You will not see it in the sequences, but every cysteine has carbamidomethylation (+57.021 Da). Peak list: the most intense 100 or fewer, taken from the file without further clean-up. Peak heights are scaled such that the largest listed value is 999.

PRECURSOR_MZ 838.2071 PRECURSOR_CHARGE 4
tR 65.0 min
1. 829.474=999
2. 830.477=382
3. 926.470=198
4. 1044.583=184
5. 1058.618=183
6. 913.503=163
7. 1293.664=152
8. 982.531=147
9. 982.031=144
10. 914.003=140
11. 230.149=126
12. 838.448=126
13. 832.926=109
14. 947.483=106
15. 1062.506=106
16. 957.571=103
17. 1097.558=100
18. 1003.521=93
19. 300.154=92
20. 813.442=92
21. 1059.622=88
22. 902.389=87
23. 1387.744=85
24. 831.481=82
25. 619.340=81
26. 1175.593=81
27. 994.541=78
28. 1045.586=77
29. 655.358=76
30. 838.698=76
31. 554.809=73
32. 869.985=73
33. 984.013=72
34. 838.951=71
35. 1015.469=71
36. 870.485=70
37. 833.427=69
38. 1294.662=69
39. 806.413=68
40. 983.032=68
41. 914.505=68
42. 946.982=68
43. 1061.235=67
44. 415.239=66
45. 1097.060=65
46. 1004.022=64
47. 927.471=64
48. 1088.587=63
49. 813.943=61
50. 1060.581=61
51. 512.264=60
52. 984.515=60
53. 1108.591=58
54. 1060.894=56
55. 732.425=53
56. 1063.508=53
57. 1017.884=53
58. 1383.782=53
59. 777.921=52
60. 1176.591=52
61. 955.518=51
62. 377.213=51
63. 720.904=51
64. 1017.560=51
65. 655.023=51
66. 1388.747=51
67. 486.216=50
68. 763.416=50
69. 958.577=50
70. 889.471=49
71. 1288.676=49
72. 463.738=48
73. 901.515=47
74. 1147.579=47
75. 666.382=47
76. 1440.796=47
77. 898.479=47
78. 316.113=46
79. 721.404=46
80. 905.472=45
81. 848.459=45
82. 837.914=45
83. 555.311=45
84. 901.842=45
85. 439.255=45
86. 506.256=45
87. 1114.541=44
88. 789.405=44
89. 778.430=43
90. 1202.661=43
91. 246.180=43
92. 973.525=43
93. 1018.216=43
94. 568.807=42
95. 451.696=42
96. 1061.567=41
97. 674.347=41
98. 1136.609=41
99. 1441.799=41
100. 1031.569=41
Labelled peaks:
- 377.213: y3+
- 506.256: y4+
- 619.340: y5+
- 732.425: y6+
- 829.474: y7+
- 415.239: y7++
- 957.571: y8+
- 1058.618: y9+
- 1383.782: y12+
- 1440.796: y13+
- 720.904: y13++
- 777.921: y14++
- 813.442: y15++
- 869.985: y16++
- 913.503: y17++
- 982.031: y18++
- 655.023: y18+++
- 1031.569: y19++
- 1017.560: y28+++
- 763.416: y28++++
- 1060.581: y29+++
- 300.154: b3+
- 486.216: b5+
- 947.483: b9+
- 1062.506: b10+
- 1175.593: b11+
- 1288.676: b12+
- 1387.744: b13+
- 806.413: b15++
- 898.479: b17++
- 984.013: b19++
- 1097.060: b21++
- 973.525: y18-NH3++
- 889.471: b17-H2O++
- 946.982: b18-NH3++
- 230.149: int TK
- 316.113: int EAD
- 555.311: int PEVTK
- 655.358: y18+++ iso1
- 721.404: y13++ iso1
- 813.943: y15++ iso1
- 830.477: y7+ iso1
- 831.481: y7+ iso2
- 870.485: y16++ iso1
- 914.003: y17++ iso1
- 914.505: y17++ iso2
- 958.577: y8+ iso1
- 982.531: y18++ iso1
- 983.032: y18++ iso2
- 984.515: b19++ iso1
- 1059.622: y9+ iso1
- 1063.508: b10+ iso1
- 1097.558: b21++ iso1
- 1176.591: b11+ iso1
- 1388.747: b13+ iso1
- 1441.799: y13+ iso1
Proposed peptide: AVEADYGKIDILVHSLANGPEVTKPLLETTR (0.99)
Elemental formula: C149H245N39O48 | Bonds covered: 22 of 30 | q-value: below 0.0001 | Protein: Enoyl-[acyl-carrier-protein] reductase (NADH) (PTTT1_LOCUS28402, A0A8J9S8F9) | Location: 113-143 | Species: Phaeodactylum tricornutum | Neutral mass: 3348.799 Da

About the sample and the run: Biological source: Phaeodactylum tricornutum. Recorded for this sample: material: cells. The peptides result from digestion with trypsin. Spectra from Q Exactive Plus.